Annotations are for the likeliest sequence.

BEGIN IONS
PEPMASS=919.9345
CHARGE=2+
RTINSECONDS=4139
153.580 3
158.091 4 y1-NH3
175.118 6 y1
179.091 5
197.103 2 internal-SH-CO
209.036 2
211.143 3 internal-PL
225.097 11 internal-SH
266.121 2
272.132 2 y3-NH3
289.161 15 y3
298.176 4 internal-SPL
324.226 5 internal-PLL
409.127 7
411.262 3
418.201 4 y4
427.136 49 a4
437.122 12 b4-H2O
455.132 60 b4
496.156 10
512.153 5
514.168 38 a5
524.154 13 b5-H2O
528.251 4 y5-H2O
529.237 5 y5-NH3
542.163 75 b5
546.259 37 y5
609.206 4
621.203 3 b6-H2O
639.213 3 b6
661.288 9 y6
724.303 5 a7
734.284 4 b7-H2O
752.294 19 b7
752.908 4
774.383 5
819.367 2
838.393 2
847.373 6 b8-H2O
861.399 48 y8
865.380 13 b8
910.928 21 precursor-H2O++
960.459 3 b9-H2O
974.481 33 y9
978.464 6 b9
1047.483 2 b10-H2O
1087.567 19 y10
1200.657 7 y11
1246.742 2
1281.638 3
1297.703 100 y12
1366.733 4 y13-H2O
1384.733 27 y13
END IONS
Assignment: C[Pyro-carbamidomethyl]SSHSPLLISIDQEGGR (moderate, 70%)

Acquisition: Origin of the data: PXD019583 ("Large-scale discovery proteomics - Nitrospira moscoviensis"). Taxonomy: Nitrospira moscoviensis. Recorded for this sample: run type: fraction series; strain: M-1; genome: NZ_CP011801.1; material: cells; medium: NOB mineral salts medium with nitrite; setting: membrane bioreactor, steady state; extract: soluble protein fraction, high pH reversed-phase fractionated; fraction: high pH fraction 5. The protease here was trypsin. Data acquired on Q Exactive.